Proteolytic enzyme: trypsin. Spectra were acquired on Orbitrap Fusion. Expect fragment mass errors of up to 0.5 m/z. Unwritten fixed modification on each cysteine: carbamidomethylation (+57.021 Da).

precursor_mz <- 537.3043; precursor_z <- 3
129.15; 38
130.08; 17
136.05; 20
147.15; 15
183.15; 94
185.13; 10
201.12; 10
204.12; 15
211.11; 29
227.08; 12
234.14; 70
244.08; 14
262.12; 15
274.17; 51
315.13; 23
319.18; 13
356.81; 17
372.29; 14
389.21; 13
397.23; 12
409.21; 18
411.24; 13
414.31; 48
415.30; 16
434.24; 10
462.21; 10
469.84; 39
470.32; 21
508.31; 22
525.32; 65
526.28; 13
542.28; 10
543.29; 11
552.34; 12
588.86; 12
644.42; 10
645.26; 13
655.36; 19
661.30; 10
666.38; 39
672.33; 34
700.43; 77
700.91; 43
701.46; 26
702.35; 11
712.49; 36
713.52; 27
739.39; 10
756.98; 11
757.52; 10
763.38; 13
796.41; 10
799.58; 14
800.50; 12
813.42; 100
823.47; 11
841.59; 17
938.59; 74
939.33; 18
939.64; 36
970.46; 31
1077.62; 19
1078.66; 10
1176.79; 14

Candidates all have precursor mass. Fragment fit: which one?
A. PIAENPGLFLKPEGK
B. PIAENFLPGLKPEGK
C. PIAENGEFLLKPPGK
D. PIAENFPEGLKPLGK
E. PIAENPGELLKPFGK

Answer: D

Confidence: very high, 99%
Peaks accounted for:
ion	m/z
a2	183.15
y13^2	700.43
y9	938.59
b5	525.32
y4	414.31
y9^2	469.84
y1-H2O	129.15
y7	712.49
b6	672.33
b2	211.11
b6-NH3 or y6	655.36
y8	841.59
y7^2	356.81
y4 M+1	415.30
y2	204.12
y1	147.15
b5 M+1	526.28
b4	411.24
y4-NH3	397.23
y14^2	756.98
y10^2	543.29
y5	542.28